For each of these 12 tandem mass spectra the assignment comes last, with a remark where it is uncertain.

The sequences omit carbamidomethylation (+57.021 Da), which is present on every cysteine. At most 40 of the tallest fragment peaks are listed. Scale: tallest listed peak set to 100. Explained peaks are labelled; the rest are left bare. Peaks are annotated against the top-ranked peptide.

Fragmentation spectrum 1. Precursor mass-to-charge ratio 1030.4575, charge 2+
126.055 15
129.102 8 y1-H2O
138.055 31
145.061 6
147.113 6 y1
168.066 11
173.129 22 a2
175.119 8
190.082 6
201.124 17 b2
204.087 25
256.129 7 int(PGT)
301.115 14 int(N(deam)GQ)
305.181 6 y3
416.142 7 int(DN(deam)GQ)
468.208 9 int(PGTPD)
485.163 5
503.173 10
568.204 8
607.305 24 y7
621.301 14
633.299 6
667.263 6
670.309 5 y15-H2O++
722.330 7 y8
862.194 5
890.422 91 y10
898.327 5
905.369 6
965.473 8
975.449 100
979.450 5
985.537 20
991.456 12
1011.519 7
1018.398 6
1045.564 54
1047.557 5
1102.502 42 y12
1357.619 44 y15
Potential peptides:
1. SLSDN(deam)GQPGTPDPADSGGTSAK [likely, 80%]
Measured neutral mass: 2058.900 Da

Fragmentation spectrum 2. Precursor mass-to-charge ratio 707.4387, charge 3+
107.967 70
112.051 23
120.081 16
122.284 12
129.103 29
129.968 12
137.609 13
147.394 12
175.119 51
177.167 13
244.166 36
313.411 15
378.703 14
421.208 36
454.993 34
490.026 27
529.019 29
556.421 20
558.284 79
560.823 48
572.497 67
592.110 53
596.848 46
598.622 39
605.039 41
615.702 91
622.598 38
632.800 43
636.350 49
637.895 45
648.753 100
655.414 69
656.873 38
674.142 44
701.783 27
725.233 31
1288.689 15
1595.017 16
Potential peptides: none found
Measured neutral mass: 2119.294 Da

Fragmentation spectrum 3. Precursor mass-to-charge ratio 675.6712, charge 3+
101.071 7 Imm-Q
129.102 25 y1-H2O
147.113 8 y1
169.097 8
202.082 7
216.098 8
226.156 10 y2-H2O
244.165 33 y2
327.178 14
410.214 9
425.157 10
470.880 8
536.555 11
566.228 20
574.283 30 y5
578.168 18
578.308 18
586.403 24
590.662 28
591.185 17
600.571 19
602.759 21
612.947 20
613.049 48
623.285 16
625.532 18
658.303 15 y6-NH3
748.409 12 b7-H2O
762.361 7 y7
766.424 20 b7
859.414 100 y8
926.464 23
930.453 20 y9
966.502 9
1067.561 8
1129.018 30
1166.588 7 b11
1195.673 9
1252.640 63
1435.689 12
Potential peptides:
1. RKPPTAN(deam)NSQAPSTNSEPK [likely, 70%]
2. RKPPTANNSQ(deam)APSTNSEPK [unlikely, 10%]
Measured neutral mass: 2023.992 Da

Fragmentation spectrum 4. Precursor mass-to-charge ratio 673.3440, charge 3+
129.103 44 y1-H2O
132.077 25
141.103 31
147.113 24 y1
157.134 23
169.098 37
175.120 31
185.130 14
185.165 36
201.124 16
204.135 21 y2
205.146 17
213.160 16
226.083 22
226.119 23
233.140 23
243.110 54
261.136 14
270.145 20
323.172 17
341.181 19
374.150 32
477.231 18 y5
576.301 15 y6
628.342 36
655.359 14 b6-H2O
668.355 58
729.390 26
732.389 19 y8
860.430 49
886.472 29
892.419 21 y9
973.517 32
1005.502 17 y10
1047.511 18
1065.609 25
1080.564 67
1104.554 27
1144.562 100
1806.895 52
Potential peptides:
1. FTAQPKPATALCGVVSADGK [probable, 90%]
Mods: only the fixed ones
Precursor error: -9.9 ppm
Intensity explained: 16%
Bond coverage: 7 of 19
Protein's organism: Homo sapiens
Measured neutral mass: 2017.010 Da

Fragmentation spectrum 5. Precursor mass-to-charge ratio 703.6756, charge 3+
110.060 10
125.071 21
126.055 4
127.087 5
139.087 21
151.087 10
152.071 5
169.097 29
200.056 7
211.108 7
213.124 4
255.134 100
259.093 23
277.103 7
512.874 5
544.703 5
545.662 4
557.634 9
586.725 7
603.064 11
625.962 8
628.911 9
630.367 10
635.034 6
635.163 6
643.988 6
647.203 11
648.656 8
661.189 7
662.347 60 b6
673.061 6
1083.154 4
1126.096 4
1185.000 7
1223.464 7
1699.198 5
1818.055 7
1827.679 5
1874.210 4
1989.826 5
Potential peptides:
1. DKYVGVSSDSVGGFRYSER with an M+1 precursor [unlikely, 30%]
Measured neutral mass: 2108.005 Da (M+1 peak)

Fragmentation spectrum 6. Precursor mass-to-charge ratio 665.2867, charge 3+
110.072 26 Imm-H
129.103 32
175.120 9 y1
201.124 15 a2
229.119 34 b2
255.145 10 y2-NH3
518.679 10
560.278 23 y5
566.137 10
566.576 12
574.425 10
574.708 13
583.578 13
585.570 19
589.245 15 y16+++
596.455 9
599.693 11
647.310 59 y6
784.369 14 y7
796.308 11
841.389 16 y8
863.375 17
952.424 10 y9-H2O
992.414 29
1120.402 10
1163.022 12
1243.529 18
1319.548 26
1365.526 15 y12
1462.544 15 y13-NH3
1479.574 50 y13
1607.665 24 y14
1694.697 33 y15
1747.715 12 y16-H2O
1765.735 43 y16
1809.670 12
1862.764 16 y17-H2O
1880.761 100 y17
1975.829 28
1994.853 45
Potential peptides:
1. IDASKNEEDEGHSNSSPR with a sodium ion in place of a proton (+21.982 Da); the site is not settled [probable, 90%]
Protein's organism: Homo sapiens
Measured neutral mass: 1992.838 Da

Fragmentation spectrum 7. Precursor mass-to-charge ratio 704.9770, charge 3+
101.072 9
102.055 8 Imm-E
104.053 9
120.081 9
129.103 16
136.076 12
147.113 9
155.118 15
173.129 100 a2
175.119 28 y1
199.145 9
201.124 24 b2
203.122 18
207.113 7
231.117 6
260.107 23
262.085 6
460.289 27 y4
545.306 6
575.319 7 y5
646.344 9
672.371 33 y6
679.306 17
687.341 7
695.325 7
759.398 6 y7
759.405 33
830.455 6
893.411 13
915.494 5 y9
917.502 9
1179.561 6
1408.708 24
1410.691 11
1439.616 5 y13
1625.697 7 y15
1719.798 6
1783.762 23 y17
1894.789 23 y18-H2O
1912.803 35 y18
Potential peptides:
1. SIEGTADDEEEGVSPDTAIR with a sodium ion in place of a proton (+21.982 Da) (unlocalised) [probable, 90%]
Protein's organism: Homo sapiens
Measured neutral mass: 2111.909 Da

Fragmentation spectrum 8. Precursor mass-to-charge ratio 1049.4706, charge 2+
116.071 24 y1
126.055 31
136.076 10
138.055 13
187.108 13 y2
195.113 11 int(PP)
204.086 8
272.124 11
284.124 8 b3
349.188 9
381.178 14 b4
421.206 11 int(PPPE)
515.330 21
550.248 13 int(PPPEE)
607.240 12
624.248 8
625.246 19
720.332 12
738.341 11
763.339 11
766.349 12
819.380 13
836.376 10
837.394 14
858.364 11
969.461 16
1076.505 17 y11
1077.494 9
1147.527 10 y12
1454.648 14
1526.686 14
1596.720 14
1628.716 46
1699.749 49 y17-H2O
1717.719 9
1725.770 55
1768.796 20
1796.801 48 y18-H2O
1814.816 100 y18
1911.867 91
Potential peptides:
1. ADPPPEESQAPQAQTAAAEAP, carrying a sodium ion in place of a proton (+21.982 Da) at an undetermined site [possible, 40%]
Measured neutral mass: 2096.927 Da

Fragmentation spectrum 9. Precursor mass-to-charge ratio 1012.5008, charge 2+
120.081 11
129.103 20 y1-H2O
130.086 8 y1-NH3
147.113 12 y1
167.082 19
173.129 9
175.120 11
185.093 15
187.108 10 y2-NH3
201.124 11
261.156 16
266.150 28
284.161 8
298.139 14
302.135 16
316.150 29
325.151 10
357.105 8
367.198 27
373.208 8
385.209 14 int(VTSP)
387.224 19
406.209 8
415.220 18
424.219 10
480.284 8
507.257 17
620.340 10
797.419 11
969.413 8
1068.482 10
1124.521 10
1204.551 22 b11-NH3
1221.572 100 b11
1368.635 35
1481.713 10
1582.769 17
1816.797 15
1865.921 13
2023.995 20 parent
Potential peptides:
1. IPEISIQDMTAQVTSPSGK and a sodium ion in place of a proton (+21.982 Da), position not fixed by the fragments [unlikely, 35%]
Measured neutral mass: 2022.987 Da

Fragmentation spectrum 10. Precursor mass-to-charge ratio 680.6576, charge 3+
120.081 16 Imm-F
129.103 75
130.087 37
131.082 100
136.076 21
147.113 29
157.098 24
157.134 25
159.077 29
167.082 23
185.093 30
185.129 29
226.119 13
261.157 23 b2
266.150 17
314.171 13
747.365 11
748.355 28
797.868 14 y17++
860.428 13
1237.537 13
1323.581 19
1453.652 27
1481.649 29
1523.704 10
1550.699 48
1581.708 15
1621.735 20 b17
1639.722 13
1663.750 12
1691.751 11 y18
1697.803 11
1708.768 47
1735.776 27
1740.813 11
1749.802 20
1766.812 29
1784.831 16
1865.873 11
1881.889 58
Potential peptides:
1. FLSPGSSRQCGASDGGGGVSR with an M+1 precursor [possible, 40%]
Measured neutral mass: 2038.951 Da (M+1 peak)

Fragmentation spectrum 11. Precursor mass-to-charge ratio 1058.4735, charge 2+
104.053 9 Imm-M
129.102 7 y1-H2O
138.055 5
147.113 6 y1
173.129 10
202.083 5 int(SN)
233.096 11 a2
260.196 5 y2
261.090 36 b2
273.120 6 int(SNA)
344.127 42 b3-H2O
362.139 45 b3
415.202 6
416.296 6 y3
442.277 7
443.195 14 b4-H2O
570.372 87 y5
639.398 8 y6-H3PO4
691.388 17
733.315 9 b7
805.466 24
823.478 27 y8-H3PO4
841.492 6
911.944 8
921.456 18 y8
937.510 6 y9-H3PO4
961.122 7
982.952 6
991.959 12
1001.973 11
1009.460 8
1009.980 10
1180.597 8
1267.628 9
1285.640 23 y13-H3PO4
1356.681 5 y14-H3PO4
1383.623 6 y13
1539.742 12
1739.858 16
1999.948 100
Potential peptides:
1. METVSNASSSSNPSS(ph)PGRIK [confident, 98%]
Mods: phosphorylation on S15
Precursor error: +1.0 ppm
Intensity explained: 57%
Bond coverage: 8 of 19
Protein's organism: Homo sapiens
Measured neutral mass: 2114.932 Da

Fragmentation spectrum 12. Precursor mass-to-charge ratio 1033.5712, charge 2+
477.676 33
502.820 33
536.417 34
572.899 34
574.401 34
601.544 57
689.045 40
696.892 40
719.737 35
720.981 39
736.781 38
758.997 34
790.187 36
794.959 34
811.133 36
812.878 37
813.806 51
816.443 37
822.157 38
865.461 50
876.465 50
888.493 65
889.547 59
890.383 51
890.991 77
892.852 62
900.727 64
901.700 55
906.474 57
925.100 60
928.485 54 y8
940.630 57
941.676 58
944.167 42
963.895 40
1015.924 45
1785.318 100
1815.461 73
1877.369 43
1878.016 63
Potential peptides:
1. ANASAIPGKTILENSVKHSK with an M+1 precursor [possible, 45%]
2. AN(deam)ASAIPGKTILENSVKHSK [unlikely, 15%]
Measured neutral mass: 2065.128 Da (M+1 peak)

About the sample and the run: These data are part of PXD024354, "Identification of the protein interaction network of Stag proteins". The sample derives from Homo sapiens. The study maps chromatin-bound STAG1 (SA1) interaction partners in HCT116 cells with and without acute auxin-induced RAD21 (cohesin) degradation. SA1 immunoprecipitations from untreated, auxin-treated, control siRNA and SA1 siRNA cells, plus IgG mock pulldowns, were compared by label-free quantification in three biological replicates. For digestion, trypsin was used. MS instrument: Q Exactive. Peaks come from MaxQuant's processed lists, in which most multiply charged fragments are given as 1+.